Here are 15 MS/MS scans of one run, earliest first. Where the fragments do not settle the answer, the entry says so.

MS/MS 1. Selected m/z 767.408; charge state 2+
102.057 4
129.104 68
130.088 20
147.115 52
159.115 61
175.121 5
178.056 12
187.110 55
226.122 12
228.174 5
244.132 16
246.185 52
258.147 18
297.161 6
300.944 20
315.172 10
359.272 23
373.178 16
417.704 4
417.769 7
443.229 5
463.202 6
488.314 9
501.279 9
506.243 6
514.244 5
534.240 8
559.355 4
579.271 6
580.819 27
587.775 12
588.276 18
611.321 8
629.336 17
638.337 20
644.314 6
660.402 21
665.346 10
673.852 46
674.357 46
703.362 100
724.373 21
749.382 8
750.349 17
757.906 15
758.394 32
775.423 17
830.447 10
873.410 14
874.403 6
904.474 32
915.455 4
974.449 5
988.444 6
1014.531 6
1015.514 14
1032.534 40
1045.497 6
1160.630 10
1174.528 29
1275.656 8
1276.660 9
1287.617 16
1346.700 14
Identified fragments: imm(E) = 102.057, y1-H2O+ = 129.104, y1-NH3+ = 130.088, y1+ = 147.115, a2+ = 159.115, b2+ = 187.110, y2-H2O+ = 228.174, int. DK = 244.132, y2+ = 246.185, b3+ = 258.147, int. ADK = 315.172, y3+ = 359.272, b4+ = 373.178, int. ADKQ = 443.229, y4+ = 488.314, b5+ = 501.279, b10-H2O++ = 514.244, y5+ = 559.355, y10++ = 580.819, b11++ = 587.775, b11++ M+1 = 588.276, b6-H2O+ = 611.321, b6+ = 629.336, y11++ = 638.337, b12++ = 644.314, y6+ = 660.402, y12-NH3++ = 665.346, y12++ = 673.852, y12++ M+1 = 674.357, precursor-H2O++ = 757.906, precursor-NH3++ = 758.394, y7+ = 775.423, b8+ = 873.410, y8+ = 904.474, b9+ = 974.449, y9-H2O+ = 1014.531, y9-NH3+ = 1015.514, y9+ = 1032.534, b10+ = 1045.497, y10+ = 1160.630, b11+ = 1174.528, y11+ = 1275.656, y11+ M+1 = 1276.660, b12+ = 1287.617, y12+ = 1346.700
Peptide call: SVADKQEDTAEIVK via the M+1 peak - firm
Modifications: none | Chemical formula: C64H109N17O26 | Theoretical neutral mass: 1531.7730 Da | Backbone bonds with an ion: 12 of 13

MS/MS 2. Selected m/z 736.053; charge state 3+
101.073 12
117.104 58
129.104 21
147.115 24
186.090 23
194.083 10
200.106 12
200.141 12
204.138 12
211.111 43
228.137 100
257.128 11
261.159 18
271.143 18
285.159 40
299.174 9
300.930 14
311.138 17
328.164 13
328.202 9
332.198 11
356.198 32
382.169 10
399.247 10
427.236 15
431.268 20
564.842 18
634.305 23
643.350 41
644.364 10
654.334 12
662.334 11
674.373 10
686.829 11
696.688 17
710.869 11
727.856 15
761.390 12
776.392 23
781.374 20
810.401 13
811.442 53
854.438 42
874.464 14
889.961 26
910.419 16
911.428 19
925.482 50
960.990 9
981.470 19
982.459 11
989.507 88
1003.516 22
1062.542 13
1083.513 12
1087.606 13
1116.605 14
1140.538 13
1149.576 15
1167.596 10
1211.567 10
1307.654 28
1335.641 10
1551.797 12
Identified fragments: imm(Q) = 101.073, y1-H2O+ = 129.104, y1+ = 147.115, int. QG = 186.090, int. GAA = 200.106, a2+ = 200.141, b2-NH3+ = 211.111, b2+ = 228.137, int. QGA = 257.128, int. GAAA = 271.143, b3+ = 285.159, int. AAGV = 299.174, int. QGAA = 328.164, a4+ = 328.202, b4+ = 356.198, b5+ = 427.236, y4+ = 431.268, y6+ = 643.350, y13++ = 654.334, y14++ = 710.869, y15++ = 776.392, y8+ = 811.442, y17++ = 854.438, y18++ = 889.961, y9+ = 925.482, y20++ = 960.990, y21++ = 989.507, y10+ = 1062.542, y11+ = 1149.576, y13+ = 1307.654
Peptide call: VQGAAAGVMISASHNPAPDNGIK via the M+1 peak - firm
Modifications: none | Chemical formula: C93H153N29O31S | Theoretical neutral mass: 2204.1008 Da | Backbone bonds with an ion: 15 of 22

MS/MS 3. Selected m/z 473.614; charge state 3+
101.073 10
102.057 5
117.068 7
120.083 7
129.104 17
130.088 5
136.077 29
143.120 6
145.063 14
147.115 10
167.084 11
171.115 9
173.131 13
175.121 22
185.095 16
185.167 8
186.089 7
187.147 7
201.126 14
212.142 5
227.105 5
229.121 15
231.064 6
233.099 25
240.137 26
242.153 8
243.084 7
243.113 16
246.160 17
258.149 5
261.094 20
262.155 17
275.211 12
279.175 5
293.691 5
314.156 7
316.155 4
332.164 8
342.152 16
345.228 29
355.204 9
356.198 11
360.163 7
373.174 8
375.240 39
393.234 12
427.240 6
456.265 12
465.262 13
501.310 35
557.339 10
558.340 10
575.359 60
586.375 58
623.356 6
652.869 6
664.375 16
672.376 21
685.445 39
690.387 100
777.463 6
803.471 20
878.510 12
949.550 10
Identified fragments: imm(Q) = 101.073, imm(E) = 102.057, y1-H2O+ = 129.104, y1-NH3+ = 130.088, imm(Y) = 136.077, a2+ = 143.120, y1+ = 147.115, b2+ = 171.115, y4-H2O++ = 242.153, y2+ = 275.211, b4+ = 356.198, y4+ = 501.310, b7-H2O+ = 623.356, y12++ = 652.869, y5+ = 664.375, y6+ = 777.463, y7+ = 878.510, y8+ = 949.550
Peptide call: LGGQLATLYPEKK via the M+1 peak - firm
Modifications: none | Chemical formula: C65H108N16O19 | Theoretical neutral mass: 1416.7977 Da | Backbone bonds with an ion: 10 of 12

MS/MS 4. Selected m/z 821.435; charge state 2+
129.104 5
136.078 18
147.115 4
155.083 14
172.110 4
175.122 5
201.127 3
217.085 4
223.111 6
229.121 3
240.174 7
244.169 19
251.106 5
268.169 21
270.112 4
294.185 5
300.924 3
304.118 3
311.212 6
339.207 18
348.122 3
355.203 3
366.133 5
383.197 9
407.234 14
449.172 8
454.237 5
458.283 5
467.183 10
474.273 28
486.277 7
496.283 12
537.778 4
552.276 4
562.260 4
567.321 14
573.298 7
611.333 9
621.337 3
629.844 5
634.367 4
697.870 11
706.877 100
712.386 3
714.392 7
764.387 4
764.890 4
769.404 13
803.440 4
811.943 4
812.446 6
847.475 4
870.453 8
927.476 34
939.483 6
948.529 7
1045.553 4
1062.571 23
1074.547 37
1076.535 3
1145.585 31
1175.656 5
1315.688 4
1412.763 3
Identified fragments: int. PG = 155.083, y1+ = 175.122, a2+ = 201.127, b2+ = 229.121, int. PGL = 268.169, int. DPG = 270.112, int. PGLA = 339.207, a4+ = 355.203, b4+ = 383.197, y4+ = 474.273, int. PGLAF = 486.277, b5+ = 496.283, y10++ = 537.778, b6+ = 567.321, y11++ = 573.298, y5+ = 611.333, y12++ = 629.844, y14-H2O++ = 697.870, y14++ = 706.877, y6+ = 712.386, b7+ = 714.392, y15++ = 764.387, y15++ M+1 = 764.890, y7+ = 769.404, y8+ = 870.453, y9+ = 927.476, y10+ = 1074.547, y11+ = 1145.585, y13+ = 1315.688
Peptide call: LDPGLAFGTGTHPTTR via the M+1 peak - firm
Modifications: none | Chemical formula: C72H113N21O23 | Theoretical neutral mass: 1639.8318 Da | Backbone bonds with an ion: 13 of 15

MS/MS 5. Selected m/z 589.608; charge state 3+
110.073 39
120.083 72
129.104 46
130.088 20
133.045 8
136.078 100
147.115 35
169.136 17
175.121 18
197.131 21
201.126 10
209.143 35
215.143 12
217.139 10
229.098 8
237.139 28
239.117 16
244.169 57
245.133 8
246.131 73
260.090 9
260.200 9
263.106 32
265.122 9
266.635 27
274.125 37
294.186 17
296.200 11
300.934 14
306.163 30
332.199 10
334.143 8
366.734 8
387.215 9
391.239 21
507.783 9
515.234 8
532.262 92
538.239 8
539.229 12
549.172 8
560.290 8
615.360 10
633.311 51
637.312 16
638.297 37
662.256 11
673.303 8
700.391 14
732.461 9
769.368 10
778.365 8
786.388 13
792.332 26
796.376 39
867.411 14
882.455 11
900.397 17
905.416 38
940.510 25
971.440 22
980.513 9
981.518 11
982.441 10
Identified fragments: imm(H) = 110.073, imm(F) = 120.083, imm(Y) = 136.078, y1+ = 175.121, b2+ = 239.117, int. FD = 263.106, int. YT = 265.122, y4++ = 266.635, y2+ = 306.163, int. FDA = 334.143, y4-NH3+ = 515.234, y4+ = 532.262, b5+ = 539.229, y5+ = 633.311, b6+ = 638.297, y6-H2O+ = 778.365, y6+ = 796.376, y7+ = 867.411, b8+ = 900.397, b9+ = 971.440, y8+ = 982.441
Peptide call: THN(+0.98)QGVFDAYTPEMR - fair; alternatively THNQ(+0.98)GVFDAYTPEMR - speculative

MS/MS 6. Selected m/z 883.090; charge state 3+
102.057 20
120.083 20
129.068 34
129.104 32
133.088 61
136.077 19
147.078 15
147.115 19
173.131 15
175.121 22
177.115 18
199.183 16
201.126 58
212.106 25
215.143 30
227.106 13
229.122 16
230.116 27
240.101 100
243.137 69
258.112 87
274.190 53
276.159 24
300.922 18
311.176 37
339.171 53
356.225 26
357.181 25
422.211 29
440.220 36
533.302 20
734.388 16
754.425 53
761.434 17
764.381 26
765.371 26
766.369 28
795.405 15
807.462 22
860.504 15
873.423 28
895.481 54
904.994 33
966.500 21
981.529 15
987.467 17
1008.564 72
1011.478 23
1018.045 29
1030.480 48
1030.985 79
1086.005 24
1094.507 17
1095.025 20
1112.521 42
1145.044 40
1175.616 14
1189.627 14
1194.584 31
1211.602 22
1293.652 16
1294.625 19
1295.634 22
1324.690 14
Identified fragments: a1+ = 102.057, imm(F) = 120.083, a2+ = 230.116, b2-H2O+ = 240.101, b2+ = 258.112, y2+ = 276.159, b3-H2O+ = 339.171, b3+ = 357.181, b4-H2O+ = 440.220, y4+ = 533.302, y6+ = 795.405, y8+ = 1011.478, y17++ = 1030.480, y17++ M+1 = 1030.985, y18-NH3++ = 1086.005, y18++ = 1094.507, y9+ = 1112.521, y19++ = 1145.044, y20++ = 1194.584, y10+ = 1211.602, y11+ = 1324.690
Peptide call: EQVTQSEEFNELVTSEFDEKKE via the M+2 peak - good
Modifications: none | Chemical formula: C113H173N27O46 | Theoretical neutral mass: 2644.2028 Da | Backbone bonds with an ion: 11 of 21

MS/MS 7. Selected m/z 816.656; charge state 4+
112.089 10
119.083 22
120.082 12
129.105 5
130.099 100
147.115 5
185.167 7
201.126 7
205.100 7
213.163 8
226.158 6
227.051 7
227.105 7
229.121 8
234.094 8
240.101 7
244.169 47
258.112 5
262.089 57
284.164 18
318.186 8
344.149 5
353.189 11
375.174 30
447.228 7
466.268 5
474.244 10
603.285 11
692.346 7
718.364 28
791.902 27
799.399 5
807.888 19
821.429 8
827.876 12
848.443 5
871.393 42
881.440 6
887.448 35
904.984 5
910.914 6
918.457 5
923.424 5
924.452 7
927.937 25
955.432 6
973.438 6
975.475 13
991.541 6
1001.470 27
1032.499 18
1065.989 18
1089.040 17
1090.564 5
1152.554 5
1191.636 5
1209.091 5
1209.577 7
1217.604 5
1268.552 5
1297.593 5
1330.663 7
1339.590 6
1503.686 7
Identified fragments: imm(F) = 120.082, y1-H2O+ = 129.105, y1+ = 147.115, y2-H2O+ = 226.158, a2+ = 234.094, y2+ = 244.169, b2+ = 262.089, b3+ = 375.174, b4+ = 474.244, b5+ = 603.285, y7+ = 821.429, y26+++ = 887.448, y17++ = 918.457, b9-H2O+ = 955.432, b9+ = 973.438, y19++ = 975.475, y9+ = 991.541, y20++ = 1032.499, y21++ = 1089.040, y24-NH3++ = 1209.091, y24++ = 1217.604, y26++ = 1330.663
Peptide call: TC(+57.02)IVEPEGSILNGGPAHGHDTEGIGMEFIPK via the M+1 peak - good
Modifications: carbamidomethylation on C2 | Chemical formula: C141H220N38O47S2 | Theoretical neutral mass: 3261.5434 Da | Backbone bonds with an ion: 14 of 30

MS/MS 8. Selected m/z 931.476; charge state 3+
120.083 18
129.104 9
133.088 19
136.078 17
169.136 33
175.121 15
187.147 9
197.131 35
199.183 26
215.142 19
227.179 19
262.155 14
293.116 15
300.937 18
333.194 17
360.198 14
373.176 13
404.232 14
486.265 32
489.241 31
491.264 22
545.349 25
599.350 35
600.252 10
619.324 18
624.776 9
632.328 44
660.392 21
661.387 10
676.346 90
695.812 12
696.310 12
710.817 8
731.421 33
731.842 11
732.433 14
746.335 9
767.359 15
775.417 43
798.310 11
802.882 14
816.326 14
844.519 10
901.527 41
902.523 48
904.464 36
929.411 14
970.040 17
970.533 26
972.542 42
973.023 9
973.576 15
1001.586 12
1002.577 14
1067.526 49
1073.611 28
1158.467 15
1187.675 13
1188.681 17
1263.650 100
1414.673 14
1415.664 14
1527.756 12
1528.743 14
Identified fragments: imm(Y) = 136.078, int. PV-CO = 169.136, y1+ = 175.121, int. PV = 197.131, a2+ = 199.183, b2+ = 227.179, y2+ = 262.155, int. YE = 293.116, y3+ = 333.194, int. PVY = 360.198, int. ISGD = 373.176, y4+ = 404.232, b5+ = 486.265, int. PVYE = 489.241, y5+ = 491.264, b6+ = 599.350, int. PSDWN = 600.252, y6+ = 619.324, y12++ = 632.328, y7+ = 676.346, y8+ = 775.417, y9+ = 904.464, y10+ = 1067.526, y12+ = 1263.650, b13+ = 1414.673, b14+ = 1527.756
Peptide call: IISGDLPSDWNSELPVYEVGQSAASR via the M+2 peak - firm
Modifications: none | Chemical formula: C122H188N32O43 | Theoretical neutral mass: 2789.3508 Da | Backbone bonds with an ion: 15 of 25

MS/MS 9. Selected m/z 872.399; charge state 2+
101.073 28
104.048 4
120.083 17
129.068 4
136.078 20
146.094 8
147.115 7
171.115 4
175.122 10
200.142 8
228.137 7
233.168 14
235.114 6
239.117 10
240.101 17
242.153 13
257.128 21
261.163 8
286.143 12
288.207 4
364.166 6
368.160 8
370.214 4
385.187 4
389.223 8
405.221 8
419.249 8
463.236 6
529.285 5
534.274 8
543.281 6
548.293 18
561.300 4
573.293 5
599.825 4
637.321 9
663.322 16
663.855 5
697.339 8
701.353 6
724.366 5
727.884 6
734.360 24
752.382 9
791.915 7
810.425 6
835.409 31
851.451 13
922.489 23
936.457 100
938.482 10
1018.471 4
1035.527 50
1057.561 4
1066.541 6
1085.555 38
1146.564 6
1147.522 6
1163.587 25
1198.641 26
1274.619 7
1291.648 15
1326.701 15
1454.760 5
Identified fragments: no assignments
Peptide call: unknown

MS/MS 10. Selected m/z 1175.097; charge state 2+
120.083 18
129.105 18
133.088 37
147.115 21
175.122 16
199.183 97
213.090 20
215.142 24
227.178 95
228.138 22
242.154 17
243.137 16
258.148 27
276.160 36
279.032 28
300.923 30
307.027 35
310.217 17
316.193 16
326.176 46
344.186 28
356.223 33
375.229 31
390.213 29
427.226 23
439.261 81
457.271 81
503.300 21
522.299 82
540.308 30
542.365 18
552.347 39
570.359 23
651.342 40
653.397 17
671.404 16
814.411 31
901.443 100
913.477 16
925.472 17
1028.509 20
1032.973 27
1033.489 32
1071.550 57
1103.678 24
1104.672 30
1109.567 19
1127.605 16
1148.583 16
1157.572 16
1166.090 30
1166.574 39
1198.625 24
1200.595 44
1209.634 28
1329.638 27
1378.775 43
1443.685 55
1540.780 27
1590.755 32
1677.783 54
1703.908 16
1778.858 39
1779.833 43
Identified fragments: imm(F) = 120.083, y1-H2O+ = 129.105, y1+ = 147.115, a2+ = 199.183, int. TL = 215.142, b2+ = 227.178, int. IE = 243.137, y2-H2O+ = 258.148, y2+ = 276.160, int. TLT = 316.193, int. IET-H2O = 326.176, int. IET = 344.186, b3+ = 356.223, y3+ = 375.229, b4-H2O+ = 439.261, b4+ = 457.271, y4+ = 522.299, a5+ = 542.365, b5-H2O+ = 552.347, b5+ = 570.359, y5+ = 651.342, b6-H2O+ = 653.397, b6+ = 671.404, y6+ = 814.411, y7+ = 901.443, y9+ = 1071.550, precursor-NH3++ = 1166.090, y10+ = 1200.595, y11+ = 1329.638, y12+ = 1443.685, y13+ = 1590.755, y14+ = 1677.783
Peptide call: IIETLTSFNEEGISYEFVEK via the M+1 peak - firm
Modifications: none | Chemical formula: C107H162N22O37 | Theoretical neutral mass: 2347.1471 Da | Backbone bonds with an ion: 17 of 19

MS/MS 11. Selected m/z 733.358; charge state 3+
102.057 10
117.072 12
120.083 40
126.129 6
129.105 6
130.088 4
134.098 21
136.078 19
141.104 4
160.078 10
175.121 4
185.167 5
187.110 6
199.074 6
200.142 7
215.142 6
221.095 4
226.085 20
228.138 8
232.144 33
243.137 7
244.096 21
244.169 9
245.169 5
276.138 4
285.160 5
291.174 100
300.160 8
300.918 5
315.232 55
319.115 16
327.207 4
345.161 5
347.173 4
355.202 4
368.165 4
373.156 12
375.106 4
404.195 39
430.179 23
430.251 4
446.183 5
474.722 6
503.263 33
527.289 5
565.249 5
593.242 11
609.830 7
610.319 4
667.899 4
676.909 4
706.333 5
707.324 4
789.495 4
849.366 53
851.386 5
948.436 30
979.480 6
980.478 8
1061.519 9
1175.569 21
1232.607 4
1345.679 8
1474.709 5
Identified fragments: y8++ = 474.722, y8+ = 948.436, y9+ = 1061.519, y11+ = 1345.679
Peptide call: GDSSNKMMQRIYGTAFFDK via the M+2 peak - tentative

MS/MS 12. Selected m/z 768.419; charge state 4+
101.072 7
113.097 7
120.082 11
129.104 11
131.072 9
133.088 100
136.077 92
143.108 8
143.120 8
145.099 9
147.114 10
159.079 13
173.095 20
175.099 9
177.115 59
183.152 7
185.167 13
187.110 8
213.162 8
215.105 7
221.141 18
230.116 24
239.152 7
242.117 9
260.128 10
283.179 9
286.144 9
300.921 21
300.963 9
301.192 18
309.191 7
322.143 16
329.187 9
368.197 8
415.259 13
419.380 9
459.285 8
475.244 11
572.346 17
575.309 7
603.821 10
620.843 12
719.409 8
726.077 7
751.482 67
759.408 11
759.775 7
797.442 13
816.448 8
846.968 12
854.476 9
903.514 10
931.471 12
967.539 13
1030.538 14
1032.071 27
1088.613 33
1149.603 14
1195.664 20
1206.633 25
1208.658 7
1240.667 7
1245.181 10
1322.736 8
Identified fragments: imm(Q) = 101.072, imm(Y) = 136.077, b2+ = 159.079, int. STA-H2O = 242.117, int. STA = 260.128, int. AVD = 286.144, b3+ = 322.143, y3+ = 475.244, y10++ = 620.843, y18+++ = 726.077, y20+++ = 797.442, y6+ = 816.448, y14++ = 846.968, y15++ = 903.514, y7+ = 931.471, y16++ = 967.539, y8+ = 1030.538, y17++ = 1032.071, y18++ = 1088.613, y20++ = 1195.664, y10+ = 1240.667, y21++ = 1245.181, y23-NH3++ = 1322.736
Peptide call: TGYSTAVDVLEQLRPQAPIVDDILHYR via the M+1 peak - firm
Modifications: none | Chemical formula: C137H217N37O43 | Theoretical neutral mass: 3068.5931 Da | Backbone bonds with an ion: 14 of 26

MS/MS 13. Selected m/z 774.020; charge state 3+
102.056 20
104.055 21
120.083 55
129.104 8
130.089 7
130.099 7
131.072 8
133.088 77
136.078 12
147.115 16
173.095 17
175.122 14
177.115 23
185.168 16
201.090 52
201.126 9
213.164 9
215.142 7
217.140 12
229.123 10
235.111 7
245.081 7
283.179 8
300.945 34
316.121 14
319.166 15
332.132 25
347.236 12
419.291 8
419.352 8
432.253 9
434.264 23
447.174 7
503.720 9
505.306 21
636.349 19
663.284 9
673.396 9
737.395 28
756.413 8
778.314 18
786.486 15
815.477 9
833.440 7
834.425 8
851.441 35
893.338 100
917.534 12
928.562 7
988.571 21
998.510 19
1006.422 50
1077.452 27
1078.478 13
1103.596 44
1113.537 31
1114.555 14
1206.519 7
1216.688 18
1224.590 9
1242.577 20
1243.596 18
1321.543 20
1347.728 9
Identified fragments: imm(E) = 102.056, imm(M) = 104.055, imm(F) = 120.083, y1-H2O+ = 129.104, y1-NH3+ = 130.089, y1+ = 147.115, int. AE-CO = 173.095, int. AE = 201.090, int. SL = 201.126, int. DL = 229.123, int. DE = 245.081, int. AED = 316.121, y3+ = 347.236, y4+ = 434.264, b7++ = 447.174, b8++ = 503.720, y5+ = 505.306, y6+ = 636.349, b5+ = 663.284, y7+ = 737.395, b6+ = 778.314, y8-H2O+ = 833.440, y8-NH3+ = 834.425, y8+ = 851.441, b7+ = 893.338, y9+ = 998.510, b8+ = 1006.422, b9+ = 1077.452, y10+ = 1113.537, b10+ = 1206.519, y11-H2O+ = 1224.590, y11+ = 1242.577, b11+ = 1321.543
Peptide call: DRDEFDDLAEDFNTMASSLK via the M+1 peak - firm
Modifications: none | Chemical formula: C97H147N25O39S | Theoretical neutral mass: 2318.0009 Da | Backbone bonds with an ion: 14 of 19

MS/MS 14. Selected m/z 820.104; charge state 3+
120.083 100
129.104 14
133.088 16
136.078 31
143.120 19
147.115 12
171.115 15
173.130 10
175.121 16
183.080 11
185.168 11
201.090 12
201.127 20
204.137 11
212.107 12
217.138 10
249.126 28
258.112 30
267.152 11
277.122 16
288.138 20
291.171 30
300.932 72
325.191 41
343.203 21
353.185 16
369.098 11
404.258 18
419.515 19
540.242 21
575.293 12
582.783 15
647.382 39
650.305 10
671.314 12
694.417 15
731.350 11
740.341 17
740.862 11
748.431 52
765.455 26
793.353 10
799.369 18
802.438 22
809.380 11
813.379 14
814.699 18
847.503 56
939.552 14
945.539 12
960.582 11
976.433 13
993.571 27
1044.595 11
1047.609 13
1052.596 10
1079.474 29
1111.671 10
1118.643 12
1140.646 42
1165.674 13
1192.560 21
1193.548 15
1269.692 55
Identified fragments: imm(F) = 120.083, y1-H2O+ = 129.104, imm(Y) = 136.078, y1+ = 147.115, y2+ = 204.137, a2+ = 217.138, y3+ = 291.171, y4+ = 404.258, b10++ = 540.242, y7+ = 647.382, b6-H2O+ = 731.350, b14-H2O++ = 740.341, y8+ = 748.431, y9+ = 847.503, y10+ = 960.582, y11+ = 1047.609, b10+ = 1079.474, b11+ = 1192.560
Peptide call: MIGHYFGTGDIFASIVTGSVLSGK via the M+1 peak - firm
Modifications: none | Chemical formula: C112H173N27O33S | Theoretical neutral mass: 2456.2410 Da | Backbone bonds with an ion: 11 of 23

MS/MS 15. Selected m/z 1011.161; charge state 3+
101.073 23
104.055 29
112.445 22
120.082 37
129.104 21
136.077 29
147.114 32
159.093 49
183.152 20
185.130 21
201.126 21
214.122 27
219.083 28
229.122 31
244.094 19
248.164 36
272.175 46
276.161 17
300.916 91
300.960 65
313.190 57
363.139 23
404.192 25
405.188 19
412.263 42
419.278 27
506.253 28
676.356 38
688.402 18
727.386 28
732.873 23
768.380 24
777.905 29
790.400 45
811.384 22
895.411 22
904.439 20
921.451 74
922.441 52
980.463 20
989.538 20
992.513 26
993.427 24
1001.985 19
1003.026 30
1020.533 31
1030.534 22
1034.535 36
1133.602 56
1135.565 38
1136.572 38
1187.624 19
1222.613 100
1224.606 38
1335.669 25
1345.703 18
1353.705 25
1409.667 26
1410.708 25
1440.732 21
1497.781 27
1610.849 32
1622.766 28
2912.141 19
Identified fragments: imm(M) = 104.055, y1-H2O+ = 129.104, y1+ = 147.114, imm(W) = 159.093, b2+ = 219.083, y2+ = 248.164, b4+ = 363.139, y4+ = 506.253, y6+ = 676.356, y7+ = 790.400, b15++ = 811.384, b16-H2O++ = 895.411, b16++ = 904.439, y8+ = 921.451, b10+ = 1030.534, y9+ = 1034.535, y10+ = 1135.565, y10+ M+1 = 1136.572, y11+ = 1222.613
Peptide call: MSGSPSIKIETMEQ(+0.98)TWSTIMNGLEETK via the M+2 peak - fair; alternatively MSGSPSIKIETMEQTWSTIMNGLEETK via the M+3 peak - speculative

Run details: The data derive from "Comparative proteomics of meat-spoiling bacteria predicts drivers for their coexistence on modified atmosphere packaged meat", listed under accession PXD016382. Conditions of this sample: material: bacterial cells; medium: meat simulation medium; time: exponential growth phase. The proteins were cleaved with trypsin. The instrument was Q Exactive HF-X, and the fragmentation method was HCD.